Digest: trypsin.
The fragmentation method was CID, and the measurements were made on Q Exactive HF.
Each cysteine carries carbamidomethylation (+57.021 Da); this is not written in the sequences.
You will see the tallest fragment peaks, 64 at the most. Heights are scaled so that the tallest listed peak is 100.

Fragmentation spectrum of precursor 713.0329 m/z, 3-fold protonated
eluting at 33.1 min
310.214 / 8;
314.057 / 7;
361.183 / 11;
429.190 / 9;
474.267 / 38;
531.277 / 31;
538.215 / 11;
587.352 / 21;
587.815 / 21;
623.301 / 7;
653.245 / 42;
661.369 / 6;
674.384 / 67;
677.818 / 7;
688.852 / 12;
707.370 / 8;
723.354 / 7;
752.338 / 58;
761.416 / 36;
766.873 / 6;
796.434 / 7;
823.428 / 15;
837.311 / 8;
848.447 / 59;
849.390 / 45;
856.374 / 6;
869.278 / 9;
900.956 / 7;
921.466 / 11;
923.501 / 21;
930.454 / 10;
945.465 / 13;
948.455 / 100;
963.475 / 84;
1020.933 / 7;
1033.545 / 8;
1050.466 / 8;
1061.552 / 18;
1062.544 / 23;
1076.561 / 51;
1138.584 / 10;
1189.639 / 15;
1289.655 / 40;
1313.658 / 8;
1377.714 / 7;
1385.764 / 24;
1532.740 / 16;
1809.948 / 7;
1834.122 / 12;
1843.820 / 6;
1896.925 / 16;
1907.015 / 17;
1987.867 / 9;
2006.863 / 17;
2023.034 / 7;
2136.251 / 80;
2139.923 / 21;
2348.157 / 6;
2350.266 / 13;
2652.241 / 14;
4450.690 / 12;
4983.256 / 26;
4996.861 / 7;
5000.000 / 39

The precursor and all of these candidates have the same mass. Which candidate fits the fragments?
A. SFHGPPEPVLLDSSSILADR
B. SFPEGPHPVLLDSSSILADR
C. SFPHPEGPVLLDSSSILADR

Choice A, SFHGPPEPVLLDSSSILADR. Counting the matched b and y ions gives 20 for A, 18 for B and 18 for C.

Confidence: 99%
Assigned peaks: 310.214 is int PVL | 361.183 is y3 | 429.190 is b4 | 474.267 is y4 | 531.277 is b10++ | 587.352 is y5 | 587.815 is b11++ | 623.301 is b6 | 674.384 is y6 | 688.852 is b13++ | 723.354 is b14-H2O++ | 752.338 is b7 | 761.416 is y7 | 766.873 is b15-H2O++ | 848.447 is y8 | 849.390 is b8 | 930.454 is b9-H2O | 945.465 is y9-H2O | 948.455 is b9 | 963.475 is y9 | 1033.545 is a10 | 1061.552 is b10 | 1076.561 is y10 | 1189.639 is y11 | 1289.655 is b12 | 1385.764 is y13 | 1532.740 is b15-H2O